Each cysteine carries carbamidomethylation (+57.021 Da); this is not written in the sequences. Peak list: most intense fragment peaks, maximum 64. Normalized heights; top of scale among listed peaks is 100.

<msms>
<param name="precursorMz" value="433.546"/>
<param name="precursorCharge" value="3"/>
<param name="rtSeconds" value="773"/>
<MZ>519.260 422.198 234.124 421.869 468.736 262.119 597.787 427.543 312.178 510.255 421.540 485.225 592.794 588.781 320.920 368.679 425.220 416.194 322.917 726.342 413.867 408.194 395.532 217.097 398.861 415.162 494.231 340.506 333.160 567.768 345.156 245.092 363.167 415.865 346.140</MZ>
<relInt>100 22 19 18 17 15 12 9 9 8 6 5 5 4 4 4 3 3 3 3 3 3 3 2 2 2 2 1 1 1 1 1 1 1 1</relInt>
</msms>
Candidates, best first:
1. NFTSIATHDHR, 99%
PTMs: none
Molecular formula: C55H83N19O18
Calculated monoisotopic mass: 1297.6163 Da
Bonds covered: 7 of 10
Measured neutral mass: 1297.616 Da
Residues the ladder does not order: T7-D9, H10-R11
Matched peaks: 234.12 is a2, 245.09 is b2-NH3, 262.12 is b2, 312.18 is y2, 333.16 is y5++, 345.16 is b3-H2O, 346.14 is b3-NH3, 363.17 is b3, 368.68 is y6++, 395.53 is y10+++, 425.22 is y7++, 427.54 is p-H2O+++, 468.74 is y8++, 485.23 is b9-H2O++, 494.23 is b9++, 510.26 is y9-H2O++, 519.26 is y9++, 592.79 is y10++

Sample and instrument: The sample was prepared from Staphylococcus aureus. Sample details: strain: USA300 JE2; material: cells; medium: tryptic soy agar with 100 mM MgCl2; time: 24 h growth; extract: streptavidin enrichment of probe-labelled proteins. Cleaved with trypsin. Acquired on LTQ Orbitrap with CID.